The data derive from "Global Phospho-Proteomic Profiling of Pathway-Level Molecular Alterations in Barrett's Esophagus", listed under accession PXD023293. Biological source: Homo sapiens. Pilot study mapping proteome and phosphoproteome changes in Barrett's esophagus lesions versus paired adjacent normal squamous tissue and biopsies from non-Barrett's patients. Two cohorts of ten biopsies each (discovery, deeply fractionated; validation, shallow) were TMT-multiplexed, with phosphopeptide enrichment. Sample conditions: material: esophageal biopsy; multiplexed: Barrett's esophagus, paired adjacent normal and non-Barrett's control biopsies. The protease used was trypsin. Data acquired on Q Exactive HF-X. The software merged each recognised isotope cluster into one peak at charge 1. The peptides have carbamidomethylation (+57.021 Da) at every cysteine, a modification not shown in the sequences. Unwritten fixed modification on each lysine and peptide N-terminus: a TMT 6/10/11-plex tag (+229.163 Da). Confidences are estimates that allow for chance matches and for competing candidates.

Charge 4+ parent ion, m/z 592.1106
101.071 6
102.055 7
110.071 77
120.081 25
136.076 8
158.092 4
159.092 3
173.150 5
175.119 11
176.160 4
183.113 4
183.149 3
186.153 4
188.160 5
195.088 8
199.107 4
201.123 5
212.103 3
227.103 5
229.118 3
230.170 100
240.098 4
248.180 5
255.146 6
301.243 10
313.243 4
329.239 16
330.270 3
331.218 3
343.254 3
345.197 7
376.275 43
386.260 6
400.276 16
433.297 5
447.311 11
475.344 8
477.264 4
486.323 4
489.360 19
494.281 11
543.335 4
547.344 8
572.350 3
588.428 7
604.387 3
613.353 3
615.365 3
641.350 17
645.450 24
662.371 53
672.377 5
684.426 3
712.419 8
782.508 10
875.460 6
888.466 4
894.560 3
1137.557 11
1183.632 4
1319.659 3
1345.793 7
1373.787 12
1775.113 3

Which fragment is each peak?
376.275 y1
489.360 y2
588.428 y3
645.450 y4
782.508 y5
329.239 b1
400.276 b2
547.344 b3
662.371 b4
888.466 b6
1373.787 b8
301.243 a1
1345.793 a8
195.088 HG internal
199.107 PE-28 internal
227.103 PE internal
486.323 QK internal
615.365 EQK internal
712.419 PEQK internal
101.071 immonium Q
102.055 immonium E
110.071 immonium H
120.081 immonium F
230.170 whole tag

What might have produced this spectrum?
VAFDPEQKPLHGVLK
Certainty: near certain

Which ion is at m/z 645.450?
The identity of the m/z 645.450 peak is y4: the last 4 residues (GVLK), charge 1+.

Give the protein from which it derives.
Ribosomal RNA processing protein 1 homolog B (RRP1B, Q14684), residues 713 to 727.

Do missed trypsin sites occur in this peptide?
It has none.

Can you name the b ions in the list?
b1, b2, b3, b4, b6 and b8.